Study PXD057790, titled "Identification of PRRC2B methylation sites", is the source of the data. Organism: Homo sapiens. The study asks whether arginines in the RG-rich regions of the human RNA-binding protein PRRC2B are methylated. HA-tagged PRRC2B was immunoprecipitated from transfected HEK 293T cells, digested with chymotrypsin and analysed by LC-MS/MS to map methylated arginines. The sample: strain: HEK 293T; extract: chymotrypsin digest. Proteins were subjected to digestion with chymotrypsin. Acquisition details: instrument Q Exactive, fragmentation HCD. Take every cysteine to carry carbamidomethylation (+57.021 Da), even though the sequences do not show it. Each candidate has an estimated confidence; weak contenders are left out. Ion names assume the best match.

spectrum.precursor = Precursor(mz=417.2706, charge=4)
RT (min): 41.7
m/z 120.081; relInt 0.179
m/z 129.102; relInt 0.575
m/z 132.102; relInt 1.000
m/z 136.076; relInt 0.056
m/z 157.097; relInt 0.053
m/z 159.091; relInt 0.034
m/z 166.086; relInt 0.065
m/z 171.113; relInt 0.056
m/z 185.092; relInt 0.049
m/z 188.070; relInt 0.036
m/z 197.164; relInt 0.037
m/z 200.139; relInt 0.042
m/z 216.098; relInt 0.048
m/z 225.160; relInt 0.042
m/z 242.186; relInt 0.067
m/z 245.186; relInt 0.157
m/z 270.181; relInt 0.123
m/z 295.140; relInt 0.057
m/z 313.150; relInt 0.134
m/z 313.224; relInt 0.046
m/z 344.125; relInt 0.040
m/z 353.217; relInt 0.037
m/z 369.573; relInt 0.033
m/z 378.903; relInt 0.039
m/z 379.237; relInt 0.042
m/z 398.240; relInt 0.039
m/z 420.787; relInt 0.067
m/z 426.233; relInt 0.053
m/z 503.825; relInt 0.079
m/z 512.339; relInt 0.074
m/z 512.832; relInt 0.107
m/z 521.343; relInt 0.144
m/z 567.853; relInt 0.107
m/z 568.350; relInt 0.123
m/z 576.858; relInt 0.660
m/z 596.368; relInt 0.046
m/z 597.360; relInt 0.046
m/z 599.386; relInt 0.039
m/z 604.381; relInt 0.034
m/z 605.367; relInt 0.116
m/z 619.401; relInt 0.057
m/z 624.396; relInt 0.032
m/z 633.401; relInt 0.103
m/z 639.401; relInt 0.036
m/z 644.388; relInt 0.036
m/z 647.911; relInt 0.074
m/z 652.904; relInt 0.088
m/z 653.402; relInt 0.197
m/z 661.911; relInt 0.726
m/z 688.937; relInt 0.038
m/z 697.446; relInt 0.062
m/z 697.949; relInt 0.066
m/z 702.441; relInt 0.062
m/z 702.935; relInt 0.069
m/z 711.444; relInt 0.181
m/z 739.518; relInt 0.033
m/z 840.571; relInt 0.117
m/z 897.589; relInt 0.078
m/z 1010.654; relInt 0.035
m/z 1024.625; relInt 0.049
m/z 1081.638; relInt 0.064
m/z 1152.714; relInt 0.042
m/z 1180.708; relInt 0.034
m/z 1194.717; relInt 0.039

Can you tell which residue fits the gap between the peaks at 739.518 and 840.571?
Spacing 101.053 -> threonine (T), residue mass 101.048.

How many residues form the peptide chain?
16 amino acid residues.

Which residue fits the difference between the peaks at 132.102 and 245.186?
With a residue mass of 113.084, leucine or isoleucine (L/I) matches the gap of 113.084.

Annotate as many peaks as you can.
- 132.102: y1
- 245.186: y2
- 242.186: b2
- 313.224: b3
- 739.518: b7
- 840.571: b8
- 420.787: b8++
- 512.832: b10++
- 1152.714: b11
- 576.858: b11++
- 633.401: b12++
- 661.911: b13++
- 711.444: b14++
- 225.160: b2-NH3
- 503.825: b10-H2O++
- 567.853: b11-H2O++
- 568.350: b11-NH3++
- 624.396: b12-H2O++
- 652.904: b13-H2O++
- 653.402: b13-NH3++
- 702.441: b14-H2O++
- 702.935: b14-NH3++
- 129.102: internal-GV-CO
- 157.097: internal-GV
- 171.113: internal-GL
- 185.092: internal-PS
- 200.139: internal-AK
- 216.098: internal-SQ
- 270.181: internal-IGV
- 295.140: internal-PSQ-H2O
- 313.150: internal-PSQ
- 398.240: internal-QIGV
- 426.233: internal-PSQI

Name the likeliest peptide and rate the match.
KLAKKGLTPSQIGVIL
Confidence in the match: secure

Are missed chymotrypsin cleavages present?
2; cleavage was missed after L2 and L7.

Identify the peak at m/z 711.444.
The signal at m/z 711.444 corresponds to b14++, namely the first 14 residues (KLAKKGLTPSQIGV), charge 2+.